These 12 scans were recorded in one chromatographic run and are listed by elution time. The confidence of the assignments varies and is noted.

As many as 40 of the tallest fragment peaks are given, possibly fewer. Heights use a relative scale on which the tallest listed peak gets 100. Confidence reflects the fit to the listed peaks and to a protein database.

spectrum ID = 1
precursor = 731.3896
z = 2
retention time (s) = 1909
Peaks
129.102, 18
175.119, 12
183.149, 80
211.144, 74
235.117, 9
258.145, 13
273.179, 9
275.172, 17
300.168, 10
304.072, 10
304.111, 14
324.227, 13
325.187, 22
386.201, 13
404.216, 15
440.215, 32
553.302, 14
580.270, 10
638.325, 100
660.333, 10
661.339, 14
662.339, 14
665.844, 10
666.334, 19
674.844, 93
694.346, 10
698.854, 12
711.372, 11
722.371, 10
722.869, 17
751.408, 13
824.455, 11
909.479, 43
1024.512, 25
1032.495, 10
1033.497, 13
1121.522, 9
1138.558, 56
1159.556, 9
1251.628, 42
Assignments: y2 at 275.172; y3 at 404.216; y5 at 638.325; y6 at 751.408; y8 at 909.479; y9 at 1024.512; y10 at 1138.558; y11 at 1251.628; y12 2+ at 674.844; b2 at 211.144; b3 at 324.227; b5 at 553.302; b7 at 711.372; b8 at 824.455; y1-H2O at 129.102; y2-NH3 at 258.145; y3-H2O at 386.201; y10-NH3 at 1121.522; y12-H2O 2+ at 665.844; y12-NH3 2+ at 666.334; b7-NH3 at 694.346; a2 at 183.149; prec-H2O 2+ at 722.371; prec-NH3 2+ at 722.869; int(PLN) at 325.187; int(PLNN(deam)) at 440.215
Putative IDs:
  IPLNN(deam)GTLPHEQK 99%

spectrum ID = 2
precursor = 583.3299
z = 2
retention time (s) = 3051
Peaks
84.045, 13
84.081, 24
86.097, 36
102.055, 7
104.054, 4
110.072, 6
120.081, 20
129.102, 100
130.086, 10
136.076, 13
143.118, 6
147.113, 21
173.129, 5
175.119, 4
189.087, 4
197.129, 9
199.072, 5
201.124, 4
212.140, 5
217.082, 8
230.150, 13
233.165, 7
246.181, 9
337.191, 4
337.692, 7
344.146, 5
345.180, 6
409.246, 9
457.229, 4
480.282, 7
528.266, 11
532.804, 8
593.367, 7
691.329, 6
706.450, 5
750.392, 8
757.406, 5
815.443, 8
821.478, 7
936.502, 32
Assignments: y1 at 147.113; y2 at 246.181; y3 at 409.246; y4 at 480.282; y5 at 593.367; y6 at 706.450; y7 at 821.478; y8 at 936.502; y9 2+ at 532.804; b2 at 230.150; b3 at 345.180; b7 at 757.406; y1-H2O at 129.102; y1-NH3 at 130.086; b2-H2O at 212.140; int(DDI) at 344.146; int(DDIL) at 457.229; imm K-NH3 at 84.081; imm L/I at 86.097; imm Y at 136.076
Putative IDs:
  TKDDILAYVK 99%

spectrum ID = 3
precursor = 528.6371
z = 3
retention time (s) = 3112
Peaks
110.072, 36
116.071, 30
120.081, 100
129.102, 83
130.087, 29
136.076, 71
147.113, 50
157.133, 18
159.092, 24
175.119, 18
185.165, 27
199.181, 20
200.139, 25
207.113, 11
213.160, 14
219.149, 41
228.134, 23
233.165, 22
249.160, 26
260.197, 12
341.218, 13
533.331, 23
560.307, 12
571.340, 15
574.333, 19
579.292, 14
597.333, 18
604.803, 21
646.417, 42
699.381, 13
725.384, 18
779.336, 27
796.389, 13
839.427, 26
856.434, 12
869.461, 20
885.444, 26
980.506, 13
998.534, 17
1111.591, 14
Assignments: y1 at 147.113; y2 at 260.197; y5 at 533.331; y6 at 646.417; b6 at 725.384; b7 at 839.427; y1-H2O at 129.102; y1-NH3 at 130.087
Putative IDs:
  KPQ(deam)ELQNVLTTALK 75%
  KPQELQ(deam)NVLTTALK 15%
The peaks do not settle the modification site.

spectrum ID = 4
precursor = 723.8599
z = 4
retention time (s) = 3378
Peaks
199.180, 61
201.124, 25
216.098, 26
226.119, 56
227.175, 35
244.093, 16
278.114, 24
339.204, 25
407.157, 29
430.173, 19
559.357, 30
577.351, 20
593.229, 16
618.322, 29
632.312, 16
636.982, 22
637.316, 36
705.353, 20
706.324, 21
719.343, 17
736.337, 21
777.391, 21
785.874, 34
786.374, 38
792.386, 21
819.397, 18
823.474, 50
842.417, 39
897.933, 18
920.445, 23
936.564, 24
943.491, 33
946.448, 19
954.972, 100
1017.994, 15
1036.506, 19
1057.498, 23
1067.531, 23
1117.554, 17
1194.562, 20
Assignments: y5 at 618.322; y6 at 705.353; y7 at 792.386; y8 at 920.445; y9 at 1057.498; y10 at 1194.562; y12 2+ at 736.337; y13 2+ at 785.874; y14 2+ at 842.417; y16 2+ at 954.972; y16 3+ at 636.982; y17 2+ at 1036.506; b2 at 227.175; b6 at 819.397; y15-NH3 2+ at 897.933; y16-NH3 2+ at 946.448; a2 at 199.180; int(QS) at 216.098; int(PQ) at 226.119; int(NE) at 244.093; int(YN) at 278.114; int(PQI) at 339.204; int(YNE) at 407.157; int(NEW) at 430.173; y16 3+ isotope at 637.316; y13 2+ isotope at 786.374
Putative IDs:
  ILYNEWYPQIVYNHHQSSPSWTK as its M+2 isotope 98%

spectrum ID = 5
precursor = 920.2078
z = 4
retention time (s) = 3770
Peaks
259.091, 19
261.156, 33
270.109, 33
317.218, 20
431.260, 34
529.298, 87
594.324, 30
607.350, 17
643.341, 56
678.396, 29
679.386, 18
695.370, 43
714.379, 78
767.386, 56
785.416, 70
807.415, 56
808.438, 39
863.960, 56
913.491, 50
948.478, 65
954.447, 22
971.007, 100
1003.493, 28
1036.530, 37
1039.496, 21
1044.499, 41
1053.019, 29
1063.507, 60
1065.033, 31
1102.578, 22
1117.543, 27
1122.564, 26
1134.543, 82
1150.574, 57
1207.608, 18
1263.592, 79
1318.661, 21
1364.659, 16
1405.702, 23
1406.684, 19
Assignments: y3 at 317.218; y5 at 529.298; y6 at 643.341; y7 at 714.379; y8 at 785.416; y9 at 948.478; y10 at 1063.507; y11 at 1134.543; y12 at 1263.592; b6 at 607.350; b7 at 678.396; b16 2+ at 807.415; b17 2+ at 863.960; b18 2+ at 913.491; b19 2+ at 971.007; b20 2+ at 1036.530; b21 2+ at 1065.033; b23 2+ at 1150.574; b23 3+ at 767.386; b27 2+ at 1364.659
Putative IDs:
  VVTLGHAPIESHVTGDIVDMGNGLEADYAANPDAVK as its M+2 isotope 80%
  VVTLGHAPIESHVTGDIVDMGN(deam)GLEADYAANPDAVK as its M+1 isotope 20%
Either deamidation, or the instrument picked a heavier isotope.

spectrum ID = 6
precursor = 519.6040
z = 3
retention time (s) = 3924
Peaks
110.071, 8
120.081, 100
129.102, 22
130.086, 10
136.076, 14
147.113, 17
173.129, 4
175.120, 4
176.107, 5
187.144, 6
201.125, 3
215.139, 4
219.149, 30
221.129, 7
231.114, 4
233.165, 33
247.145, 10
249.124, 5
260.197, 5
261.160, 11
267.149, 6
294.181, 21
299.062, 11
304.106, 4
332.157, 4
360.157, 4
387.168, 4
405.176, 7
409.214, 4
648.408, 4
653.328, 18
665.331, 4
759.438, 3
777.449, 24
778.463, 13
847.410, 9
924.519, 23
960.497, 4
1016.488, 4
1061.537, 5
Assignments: y1 at 147.113; y2 at 294.181; y3 at 409.214; y5 at 653.328; y7 at 847.410; y8 at 960.497; y9 at 1061.537; b2 at 247.145; y1-H2O at 129.102; y1-NH3 at 130.086; a2 at 219.149; int(TL-CO) at 187.144; int(TL) at 215.139; int(FT-CO) at 221.129; int(FT-H2O) at 231.114; int(FT) at 249.124; int(PFD) at 360.157; imm H at 110.071; imm F at 120.081
Putative IDs:
  VFFTTLGHPFDFK as its M+1 isotope 99%

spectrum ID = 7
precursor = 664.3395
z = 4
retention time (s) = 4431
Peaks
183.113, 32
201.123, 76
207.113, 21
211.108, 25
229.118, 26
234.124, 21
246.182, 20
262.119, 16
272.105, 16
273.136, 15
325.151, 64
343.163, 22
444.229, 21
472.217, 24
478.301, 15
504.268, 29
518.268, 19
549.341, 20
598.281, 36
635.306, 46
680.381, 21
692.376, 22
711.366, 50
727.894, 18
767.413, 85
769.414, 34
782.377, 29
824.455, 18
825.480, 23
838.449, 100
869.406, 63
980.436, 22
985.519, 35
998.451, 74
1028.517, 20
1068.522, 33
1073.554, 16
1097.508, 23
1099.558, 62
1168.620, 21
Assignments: y2 at 246.182; y4 at 504.268; y5 at 635.306; y6 at 782.377; y7 at 869.406; y8 at 998.451; y9 at 1097.508; b2 at 201.123; b13 2+ at 692.376; b14 2+ at 727.894; y8-H2O at 980.436; b2-H2O at 183.113; b15-H2O 2+ at 769.414; int(DVQ) at 343.163
Putative IDs:
  ISDKLGIEKGDVQATVESFMEEVK as its M+2 isotope 90%

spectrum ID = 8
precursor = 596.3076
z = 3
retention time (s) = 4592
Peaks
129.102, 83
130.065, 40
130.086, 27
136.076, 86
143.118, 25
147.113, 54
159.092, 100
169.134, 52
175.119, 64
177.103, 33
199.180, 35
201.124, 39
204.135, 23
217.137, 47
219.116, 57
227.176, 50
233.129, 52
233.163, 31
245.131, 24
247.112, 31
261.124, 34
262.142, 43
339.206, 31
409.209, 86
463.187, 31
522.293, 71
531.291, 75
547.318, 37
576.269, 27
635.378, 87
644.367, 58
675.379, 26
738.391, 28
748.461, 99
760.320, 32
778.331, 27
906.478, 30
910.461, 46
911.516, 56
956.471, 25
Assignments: y1 at 147.113; y2 at 262.142; y3 at 409.209; y4 at 522.293; y5 at 635.378; y6 at 748.461; b2 at 247.112; b4 at 463.187; b5 at 576.269; b7 at 778.331; y1-H2O at 129.102; y1-NH3 at 130.086; b7-H2O at 760.320; a2 at 219.116; int(IL-CO) at 199.180; int(IL) at 227.176; int(PY-CO) at 233.129; int(PY) at 261.124; imm Y at 136.076
Putative IDs:
  M(ox)VSELDSPYILLFDK as its M+1 isotope 99%

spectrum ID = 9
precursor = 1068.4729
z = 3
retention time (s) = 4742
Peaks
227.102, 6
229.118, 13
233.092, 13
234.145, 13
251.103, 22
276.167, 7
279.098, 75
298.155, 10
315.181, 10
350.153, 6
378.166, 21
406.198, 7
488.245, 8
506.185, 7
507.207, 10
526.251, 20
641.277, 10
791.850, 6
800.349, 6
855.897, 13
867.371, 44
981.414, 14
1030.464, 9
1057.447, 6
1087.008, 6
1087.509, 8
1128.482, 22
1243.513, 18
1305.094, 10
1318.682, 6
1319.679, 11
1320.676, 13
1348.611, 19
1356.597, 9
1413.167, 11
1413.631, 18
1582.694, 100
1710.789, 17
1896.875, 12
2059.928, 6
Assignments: y2 at 234.145; y4 at 526.251; y5 at 641.277; y7 at 867.371; y8 at 981.414; y9 at 1128.482; y10 at 1243.513; y11 at 1356.597; y13 at 1582.694; y13 2+ at 791.850; y14 at 1710.789; y14 2+ at 855.897; y15 at 1896.875; y16 at 2059.928; y16 2+ at 1030.464; y17 2+ at 1087.008; y21 2+ at 1305.094; y22 2+ at 1348.611; b2 at 279.098; b3 at 378.166; b4 at 507.207; a2 at 251.103; int(PE) at 227.102; int(VE) at 229.118; int(WK) at 315.181; int(YW) at 350.153; int(YEL) at 406.198; y17 2+ isotope at 1087.509
Putative IDs:
  YDVESGSYELYWKPEIDFNPEDYESK as its M+1 isotope 99%

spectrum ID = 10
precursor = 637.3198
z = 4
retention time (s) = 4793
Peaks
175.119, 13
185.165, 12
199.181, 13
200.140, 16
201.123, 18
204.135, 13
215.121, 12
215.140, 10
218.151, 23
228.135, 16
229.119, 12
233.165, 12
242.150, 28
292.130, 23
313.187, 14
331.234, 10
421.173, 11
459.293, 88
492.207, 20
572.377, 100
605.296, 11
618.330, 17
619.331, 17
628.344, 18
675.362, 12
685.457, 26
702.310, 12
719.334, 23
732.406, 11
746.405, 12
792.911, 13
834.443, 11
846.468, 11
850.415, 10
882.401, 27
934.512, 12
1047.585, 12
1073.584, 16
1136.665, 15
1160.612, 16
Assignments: y2 at 218.151; y3 at 331.234; y5 at 459.293; y6 at 572.377; y7 at 685.457; y11 at 1073.584; y12 at 1160.612; b2 at 292.130; b3 at 421.173; b4 at 492.207; b5 at 605.296; b6 at 719.334; b7 at 882.401; y2-H2O at 200.140; y2-NH3 at 201.123; b6-NH3 at 702.310; int(IN) at 228.135; int(LGA) at 242.150; int(GALA) at 313.187
Putative IDs:
  YQEAINYLENFSSDDAILGALAK as its M+1 isotope 98%

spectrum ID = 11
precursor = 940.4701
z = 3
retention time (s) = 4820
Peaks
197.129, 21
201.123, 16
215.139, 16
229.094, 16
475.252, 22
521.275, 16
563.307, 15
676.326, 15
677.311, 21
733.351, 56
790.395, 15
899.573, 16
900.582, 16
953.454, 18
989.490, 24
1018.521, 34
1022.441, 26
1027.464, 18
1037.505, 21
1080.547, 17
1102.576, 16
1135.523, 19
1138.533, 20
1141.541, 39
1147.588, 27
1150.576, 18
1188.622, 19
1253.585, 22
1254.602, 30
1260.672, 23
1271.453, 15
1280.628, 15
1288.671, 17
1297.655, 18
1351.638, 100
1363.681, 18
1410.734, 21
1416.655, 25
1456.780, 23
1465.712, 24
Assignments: y5 at 475.252; y7 at 677.311; y8 at 790.395; y9 at 953.454; y11 at 1141.541; b10 at 1138.533; b13 at 1465.712; b13 2+ at 733.351
Putative IDs:
  TPGFTERDAYVLDVISTYLSDGPSSK as its M+1 isotope 90%

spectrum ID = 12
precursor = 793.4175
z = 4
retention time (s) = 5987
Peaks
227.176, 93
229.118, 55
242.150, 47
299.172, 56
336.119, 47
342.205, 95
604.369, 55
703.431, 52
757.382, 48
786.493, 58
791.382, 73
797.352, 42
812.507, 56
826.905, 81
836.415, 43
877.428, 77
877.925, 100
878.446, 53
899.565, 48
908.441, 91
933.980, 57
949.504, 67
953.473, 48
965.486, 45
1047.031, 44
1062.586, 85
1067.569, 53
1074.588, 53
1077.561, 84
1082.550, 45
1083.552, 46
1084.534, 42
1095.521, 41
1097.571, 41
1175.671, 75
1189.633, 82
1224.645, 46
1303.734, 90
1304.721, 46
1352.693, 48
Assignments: y5 at 604.369; y6 at 703.431; y9 at 1074.588; y10 at 1189.633; y11 at 1352.693; y13 2+ at 791.382; y14 2+ at 826.905; y15 2+ at 877.428; y16 2+ at 933.980; b2 at 227.176; b3 at 342.205; b9 at 1062.586; b10 at 1175.671; b11 at 1303.734; int(ID) at 229.118; int(LQ) at 242.150; y15 2+ isotope at 877.925
Putative IDs:
  LIDILLHEDLQLTANDYDEEIVKDTIK as its M+1 isotope 95%

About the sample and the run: Sampled organism(s): Maribacter sp. MAR_2009_72. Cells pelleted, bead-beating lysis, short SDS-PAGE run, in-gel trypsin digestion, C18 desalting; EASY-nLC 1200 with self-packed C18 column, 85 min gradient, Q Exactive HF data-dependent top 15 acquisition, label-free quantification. Peptides were generated by digestion with trypsin. Instrument: Q Exactive HF, HCD.